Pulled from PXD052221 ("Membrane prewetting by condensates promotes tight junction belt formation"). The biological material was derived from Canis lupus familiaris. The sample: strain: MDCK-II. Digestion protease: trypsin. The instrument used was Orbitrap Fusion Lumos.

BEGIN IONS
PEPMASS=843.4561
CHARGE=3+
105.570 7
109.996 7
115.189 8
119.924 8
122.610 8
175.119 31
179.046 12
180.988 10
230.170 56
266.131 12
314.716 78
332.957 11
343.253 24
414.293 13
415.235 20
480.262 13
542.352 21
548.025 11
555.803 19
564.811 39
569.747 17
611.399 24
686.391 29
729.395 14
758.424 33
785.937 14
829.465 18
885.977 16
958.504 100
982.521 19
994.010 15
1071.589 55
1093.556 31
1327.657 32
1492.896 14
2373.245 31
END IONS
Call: (tmt)-IAQSEAELITDEAQGDLALRR - 0.99
Formula: C104[13C]4H183N30[15N]O38 | Error: +0.8 ppm | From protein: Unconventional myosin-VI (MYO6, A0A8C0MV85) | Position in protein: 1016-1036 | Order not shown by the fragments: S4-E5, I9-D11, E12-D16, L17-R20
Annotation: 175.119 (y(1)), 230.170 (cleaved tag), 314.716 (y(5)++), 343.253 (b(1)), 414.293 (b(2)), 542.352 (b(3)), 555.803 (y(10)-H2O++), 564.811 (y(10)++), 611.399 (y(5)-NH3), 729.395 (y(13)++), 758.424 (b(5)), 785.937 (y(14)++), 829.465 (b(6)), 885.977 (y(16)++), 958.504 (b(7)), 994.010 (y(18)++), 1071.589 (b(8)), 1093.556 (y(20)++), 1327.657 (y(12)-NH3)